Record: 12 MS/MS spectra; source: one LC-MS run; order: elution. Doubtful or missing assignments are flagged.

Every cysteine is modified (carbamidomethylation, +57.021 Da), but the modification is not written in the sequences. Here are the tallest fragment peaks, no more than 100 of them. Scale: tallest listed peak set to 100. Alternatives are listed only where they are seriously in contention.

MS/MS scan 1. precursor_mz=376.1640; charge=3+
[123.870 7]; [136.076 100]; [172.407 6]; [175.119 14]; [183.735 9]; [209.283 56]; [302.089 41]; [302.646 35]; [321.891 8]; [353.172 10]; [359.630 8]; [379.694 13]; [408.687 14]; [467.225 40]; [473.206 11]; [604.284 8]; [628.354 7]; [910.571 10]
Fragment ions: 175.119: y1; 467.225: y3; 604.284: y4; 302.646: y4^2; 353.172: y5^2; 408.687: y6-H2O^2; 473.206: y7-H2O^2; 136.076: immonium Y
Interpretation: YEETHYER (prob. 0.99)
Molecular formula: C49H67N13O18
Calculated monoisotopic mass: 1125.4727 Da
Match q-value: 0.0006

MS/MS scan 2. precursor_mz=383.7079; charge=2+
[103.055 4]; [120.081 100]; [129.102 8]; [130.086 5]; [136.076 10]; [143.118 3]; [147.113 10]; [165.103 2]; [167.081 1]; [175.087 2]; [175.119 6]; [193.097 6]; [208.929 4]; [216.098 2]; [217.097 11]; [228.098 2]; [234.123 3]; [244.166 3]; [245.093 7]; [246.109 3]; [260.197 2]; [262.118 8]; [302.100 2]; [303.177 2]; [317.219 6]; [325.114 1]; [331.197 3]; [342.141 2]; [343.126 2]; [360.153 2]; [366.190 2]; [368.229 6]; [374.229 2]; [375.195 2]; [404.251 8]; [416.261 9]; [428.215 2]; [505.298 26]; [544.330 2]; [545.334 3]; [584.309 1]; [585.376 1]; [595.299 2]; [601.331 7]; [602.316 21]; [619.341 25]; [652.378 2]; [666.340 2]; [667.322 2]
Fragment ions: 147.113: y1; 404.251: y4; 505.298: y5; 262.118: b2; 129.102: y1-H2O; 130.086: y1-NH3; 245.093: b2-NH3; 234.123: a2; 375.195: precursor-NH3^2; 120.081: immonium F
Interpretation: NFTLGSK (prob. 0.75); or FNTLGSK (prob. 0.20)
These differ by one swap of neighbours.

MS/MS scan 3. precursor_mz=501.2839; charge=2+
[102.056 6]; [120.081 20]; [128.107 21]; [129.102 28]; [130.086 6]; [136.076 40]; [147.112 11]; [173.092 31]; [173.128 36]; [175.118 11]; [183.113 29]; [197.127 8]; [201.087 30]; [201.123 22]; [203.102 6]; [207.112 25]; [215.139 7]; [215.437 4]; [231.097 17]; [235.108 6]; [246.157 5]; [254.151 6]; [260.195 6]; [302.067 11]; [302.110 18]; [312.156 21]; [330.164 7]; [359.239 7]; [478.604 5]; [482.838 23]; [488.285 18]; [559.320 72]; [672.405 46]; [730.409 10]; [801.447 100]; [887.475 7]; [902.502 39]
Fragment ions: 175.118: y1; 246.157: y2; 359.239: y3; 488.285: y4; 559.320: y5; 672.405: y6; 801.447: y7; 902.502: y8; 201.123: b2; 330.164: b3; 183.113: b2-H2O; 312.156: b3-H2O; 173.128: a2; 173.092: int(AE-CO); 201.087: int(AE); 203.102: int(TE-CO); 231.097: int(TE); 102.056: immonium E
Interpretation: VTEIAEIAR (prob. 0.99)
Molecular formula: C43H76N12O15
Calculated monoisotopic mass: 1000.5553 Da
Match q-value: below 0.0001

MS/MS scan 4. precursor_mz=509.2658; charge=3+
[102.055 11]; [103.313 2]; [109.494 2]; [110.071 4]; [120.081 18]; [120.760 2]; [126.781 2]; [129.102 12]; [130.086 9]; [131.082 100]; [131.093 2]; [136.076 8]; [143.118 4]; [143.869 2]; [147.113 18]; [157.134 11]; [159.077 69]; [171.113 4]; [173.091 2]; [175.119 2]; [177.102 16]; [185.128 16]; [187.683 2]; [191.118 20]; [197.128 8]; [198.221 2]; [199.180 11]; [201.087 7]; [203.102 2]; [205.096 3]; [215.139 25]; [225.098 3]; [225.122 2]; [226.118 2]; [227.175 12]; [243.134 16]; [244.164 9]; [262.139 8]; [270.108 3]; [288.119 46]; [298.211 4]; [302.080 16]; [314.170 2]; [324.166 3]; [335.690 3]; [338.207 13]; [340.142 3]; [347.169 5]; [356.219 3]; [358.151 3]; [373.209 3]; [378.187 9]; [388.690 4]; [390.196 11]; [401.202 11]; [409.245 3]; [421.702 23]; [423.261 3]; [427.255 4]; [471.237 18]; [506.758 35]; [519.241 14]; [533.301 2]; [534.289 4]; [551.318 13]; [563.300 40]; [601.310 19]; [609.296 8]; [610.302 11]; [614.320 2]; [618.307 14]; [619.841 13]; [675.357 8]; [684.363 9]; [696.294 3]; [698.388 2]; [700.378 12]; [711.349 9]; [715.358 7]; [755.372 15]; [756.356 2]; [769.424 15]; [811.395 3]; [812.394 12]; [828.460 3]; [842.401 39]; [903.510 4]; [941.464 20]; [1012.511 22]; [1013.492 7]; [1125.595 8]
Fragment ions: 147.113: y1; 262.139: y2; 390.196: y4; 519.241: y5; 618.307: y6; 755.372: y7; 378.187: y7^2; 842.401: y8; 421.702: y8^2; 941.464: y9; 471.237: y9^2; 1012.511: y10; 506.758: y10^2; 1125.595: y11; 563.300: y11^2; 619.841: y12^2; 684.363: y13^2; 159.077: b2; 288.119: b3; 401.202: b4; 129.102: y1-H2O; 130.086: y1-NH3; 675.357: y13-H2O^2; 270.108: b3-H2O; 131.082: a2; 373.209: a4; 143.118: int(AV-CO); 157.134: int(LA-CO); 171.113: int(AV); 173.091: int(AE-CO); 185.128: int(LA); 199.180: int(IL-CO); 201.087: int(AE); 215.139: int(EI-CO); 225.098: int(SH); 225.122: int(EI-H2O); 227.175: int(IL); 243.134: int(EI); 298.211: int(ILA); 314.170: int(AEI); 324.166: int(VSH); 338.207: int(EIL-H2O); 356.219: int(EIL); 427.255: int(AEIL); 102.055: immonium E; 110.071: immonium H
Interpretation: SAEILAVSHVEGADK (prob. 0.99)
Molecular formula: C65H108N18O24
Calculated monoisotopic mass: 1524.7784 Da
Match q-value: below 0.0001

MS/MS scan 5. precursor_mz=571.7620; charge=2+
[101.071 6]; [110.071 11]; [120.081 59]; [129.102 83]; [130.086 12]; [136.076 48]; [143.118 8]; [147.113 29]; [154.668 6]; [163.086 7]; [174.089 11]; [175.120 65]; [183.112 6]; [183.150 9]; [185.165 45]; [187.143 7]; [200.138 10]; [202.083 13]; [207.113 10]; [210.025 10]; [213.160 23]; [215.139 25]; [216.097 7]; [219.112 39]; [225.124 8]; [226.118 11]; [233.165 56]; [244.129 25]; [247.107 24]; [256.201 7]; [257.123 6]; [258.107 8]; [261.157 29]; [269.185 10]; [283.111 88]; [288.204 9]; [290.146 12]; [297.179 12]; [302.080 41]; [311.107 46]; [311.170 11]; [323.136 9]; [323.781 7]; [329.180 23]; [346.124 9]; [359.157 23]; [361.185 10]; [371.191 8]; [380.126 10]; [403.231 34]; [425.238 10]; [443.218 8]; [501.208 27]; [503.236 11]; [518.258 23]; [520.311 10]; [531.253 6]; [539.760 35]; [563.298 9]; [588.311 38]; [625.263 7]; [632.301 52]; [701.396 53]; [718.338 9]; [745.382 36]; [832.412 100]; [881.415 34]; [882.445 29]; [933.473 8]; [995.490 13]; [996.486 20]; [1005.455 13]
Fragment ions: 175.120: y1; 290.146: y2; 403.231: y3; 518.258: y4; 632.301: y5; 745.382: y6; 832.412: y7; 995.490: y8; 311.107: b2; 625.263: b5; 247.107: b2-CH4SO; 380.126: b3-H2O; 283.111: a2; 539.760: precursor-CH4SO^2; 136.076: immonium Y
Interpretation: M[Oxidation]YSLNDIDR (prob. 0.99)
Molecular formula: C47H75N13O18S
Calculated monoisotopic mass: 1141.5074 Da
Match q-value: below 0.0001

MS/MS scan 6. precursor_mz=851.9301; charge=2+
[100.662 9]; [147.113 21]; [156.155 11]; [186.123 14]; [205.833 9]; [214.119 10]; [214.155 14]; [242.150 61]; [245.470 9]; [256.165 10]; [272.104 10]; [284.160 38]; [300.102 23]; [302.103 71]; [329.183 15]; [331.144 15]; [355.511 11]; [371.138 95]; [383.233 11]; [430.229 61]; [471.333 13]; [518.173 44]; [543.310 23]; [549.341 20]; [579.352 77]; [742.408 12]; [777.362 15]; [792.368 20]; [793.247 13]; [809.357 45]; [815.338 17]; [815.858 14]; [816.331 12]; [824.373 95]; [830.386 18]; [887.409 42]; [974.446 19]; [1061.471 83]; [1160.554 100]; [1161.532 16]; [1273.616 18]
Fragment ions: 147.113: y1; 830.386: y7; 887.409: y8; 974.446: y9; 1061.471: y10; 1160.554: y11; 1273.616: y12; 430.229: b4; 543.310: b5; 284.160: b3-H2O; 329.183: int(SIQ)
Interpretation: TSIQIVSSGPDNDIEK (prob. 0.90)
Molecular formula: C71H119N19O29
Calculated monoisotopic mass: 1701.8421 Da
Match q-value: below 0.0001

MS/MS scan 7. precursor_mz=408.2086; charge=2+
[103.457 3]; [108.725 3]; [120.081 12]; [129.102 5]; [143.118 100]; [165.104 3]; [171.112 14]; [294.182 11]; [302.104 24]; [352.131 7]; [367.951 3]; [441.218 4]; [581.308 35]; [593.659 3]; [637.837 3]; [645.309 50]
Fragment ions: 294.182: y2; 441.218: y3; 645.309: y5; 171.112: b2; 129.102: y1-H2O; 581.308: y5-CH4SO; 143.118: a2; 352.131: int(GFM[Oxidation]); 120.081: immonium F
Interpretation: GIGFM[Oxidation]FK (prob. 0.98)
Molecular formula: C39H58N8O9S
Calculated monoisotopic mass: 814.4047 Da
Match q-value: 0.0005

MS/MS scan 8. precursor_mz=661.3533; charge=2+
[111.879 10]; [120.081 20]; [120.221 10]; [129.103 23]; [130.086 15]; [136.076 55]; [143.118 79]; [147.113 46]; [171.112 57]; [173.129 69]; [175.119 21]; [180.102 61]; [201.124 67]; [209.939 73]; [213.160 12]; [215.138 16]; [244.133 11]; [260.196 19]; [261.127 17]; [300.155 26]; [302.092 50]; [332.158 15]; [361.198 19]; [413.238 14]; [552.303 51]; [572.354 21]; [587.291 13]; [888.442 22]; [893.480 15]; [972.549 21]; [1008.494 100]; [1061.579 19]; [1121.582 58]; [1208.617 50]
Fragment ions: 147.113: y1; 260.196: y2; 552.303: y4; 893.480: y7; 1008.494: y8; 1121.582: y9; 1208.617: y10; 201.124: b2; 129.103: y1-H2O; 130.086: y1-NH3; 173.129: a2; 136.076: immonium Y
Interpretation: ISIDNQVYEIK (prob. 0.99)
Molecular formula: C59H96N14O20
Calculated monoisotopic mass: 1320.6925 Da
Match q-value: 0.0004

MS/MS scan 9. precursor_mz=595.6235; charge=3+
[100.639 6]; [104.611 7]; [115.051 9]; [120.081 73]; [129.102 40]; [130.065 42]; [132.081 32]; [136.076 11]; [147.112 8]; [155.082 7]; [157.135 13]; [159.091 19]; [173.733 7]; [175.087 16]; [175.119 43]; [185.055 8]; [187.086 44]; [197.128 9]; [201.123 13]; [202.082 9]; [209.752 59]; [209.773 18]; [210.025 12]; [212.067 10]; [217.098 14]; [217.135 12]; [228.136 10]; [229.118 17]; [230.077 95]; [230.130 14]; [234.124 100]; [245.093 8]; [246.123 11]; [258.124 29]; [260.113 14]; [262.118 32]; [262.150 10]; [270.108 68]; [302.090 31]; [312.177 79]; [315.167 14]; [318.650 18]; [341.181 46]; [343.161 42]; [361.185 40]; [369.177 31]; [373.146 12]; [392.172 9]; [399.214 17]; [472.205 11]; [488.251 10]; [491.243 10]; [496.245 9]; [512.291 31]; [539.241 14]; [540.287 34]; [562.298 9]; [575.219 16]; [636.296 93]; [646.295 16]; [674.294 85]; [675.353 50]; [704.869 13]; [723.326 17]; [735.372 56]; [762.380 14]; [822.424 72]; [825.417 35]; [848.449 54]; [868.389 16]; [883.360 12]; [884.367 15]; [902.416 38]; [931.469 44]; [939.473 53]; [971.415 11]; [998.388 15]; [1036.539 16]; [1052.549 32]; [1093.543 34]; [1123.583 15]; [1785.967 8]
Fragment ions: 175.119: y1; 312.177: y2; 540.287: y4; 825.417: y7; 939.473: y8; 1052.549: y9; 1123.583: y10; 562.298: y10^2; 704.869: y13^2; 762.380: y14^2; 262.118: b2; 245.093: b2-NH3; 234.124: a2; 120.081: immonium F
Interpretation: NFDGEVALNGEVLDHR (prob. 0.99)
Molecular formula: C76H117N23O27
Calculated monoisotopic mass: 1783.8489 Da
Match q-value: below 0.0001
Looks chimeric with: DRMDGVIDCSPFGCR (3+, m/z 595.59): 392.172: y3; 539.241: y4; 636.296: y5; 674.294: b6; 723.326: y6; 883.360: y7; 998.388: y8

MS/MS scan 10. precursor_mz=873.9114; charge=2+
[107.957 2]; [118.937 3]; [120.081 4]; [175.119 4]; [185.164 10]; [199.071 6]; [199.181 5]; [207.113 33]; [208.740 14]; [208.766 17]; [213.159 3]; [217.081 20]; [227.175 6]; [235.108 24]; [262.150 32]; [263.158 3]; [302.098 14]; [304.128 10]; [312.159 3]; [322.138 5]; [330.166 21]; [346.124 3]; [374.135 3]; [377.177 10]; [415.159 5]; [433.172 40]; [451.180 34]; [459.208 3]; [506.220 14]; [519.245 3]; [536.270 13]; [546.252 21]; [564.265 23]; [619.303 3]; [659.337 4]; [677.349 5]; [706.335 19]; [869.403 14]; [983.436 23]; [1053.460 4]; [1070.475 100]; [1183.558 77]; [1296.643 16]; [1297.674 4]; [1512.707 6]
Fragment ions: 175.119: y1; 262.150: y2; 377.177: y3; 506.220: y4; 619.303: y5; 706.335: y6; 869.403: y7; 983.436: y8; 1070.475: y9; 1183.558: y10; 1296.643: y11; 1512.707: y13; 235.108: b2; 322.138: b3; 451.180: b4; 564.265: b5; 677.349: b6; 1053.460: y9-NH3; 304.128: b3-H2O; 433.172: b4-H2O; 546.252: b5-H2O; 659.337: b6-H2O; 207.113: a2; 536.270: a5; 199.071: int(SE-H2O); 199.181: int(II-CO); 217.081: int(SE); 227.175: int(II); 330.166: int(SEI); 120.081: immonium F
Interpretation: SFSEIISNYSIEDSR (prob. 0.99)
Molecular formula: C75H115N19O29
Calculated monoisotopic mass: 1745.8108 Da
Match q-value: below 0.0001

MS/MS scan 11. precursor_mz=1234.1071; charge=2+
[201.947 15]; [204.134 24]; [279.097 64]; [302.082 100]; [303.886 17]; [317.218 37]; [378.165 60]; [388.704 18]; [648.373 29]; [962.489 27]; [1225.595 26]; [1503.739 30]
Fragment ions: 204.134: y2; 317.218: y3; 648.373: y6; 962.489: y9; 1503.739: y14; 279.097: b2; 378.165: b3; 1225.595: precursor-NH3^2
Interpretation: DYVIDTEKQGQEVAQDMTVLGK (prob. 0.90)
Molecular formula: C105H171N27O39S
Calculated monoisotopic mass: 2466.1948 Da
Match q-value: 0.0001

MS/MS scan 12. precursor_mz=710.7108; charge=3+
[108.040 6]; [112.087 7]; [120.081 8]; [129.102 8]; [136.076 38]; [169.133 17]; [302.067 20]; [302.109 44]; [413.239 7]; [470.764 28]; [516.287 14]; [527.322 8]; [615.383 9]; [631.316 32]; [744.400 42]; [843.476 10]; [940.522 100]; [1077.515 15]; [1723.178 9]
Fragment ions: 516.287: y4; 631.316: y5; 744.400: y6; 843.476: y7; 940.522: y8; 470.764: y8^2; 1077.515: b10; 112.087: immonium R-NH3; 136.076: immonium Y
Interpretation: YDGQSLAKDVLPVIDNLNR (prob. 0.90)
Molecular formula: C93H152N26O31
Calculated monoisotopic mass: 2129.1117 Da
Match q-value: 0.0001

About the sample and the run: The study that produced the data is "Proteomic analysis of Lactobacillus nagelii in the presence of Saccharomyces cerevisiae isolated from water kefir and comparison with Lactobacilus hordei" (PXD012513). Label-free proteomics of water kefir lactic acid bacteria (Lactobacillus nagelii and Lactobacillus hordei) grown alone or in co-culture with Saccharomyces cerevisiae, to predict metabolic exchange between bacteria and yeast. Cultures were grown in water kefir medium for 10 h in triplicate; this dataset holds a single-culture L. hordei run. Sample conditions: organism: Liquorilactobacillus hordei; strain: TMW 1.1822; material: whole culture cells; treatment: none (single culture); time: 10 hour; medium: water kefir medium. The sample was digested using trypsin. Instrument = Q Exactive HF; fragmentation = HCD.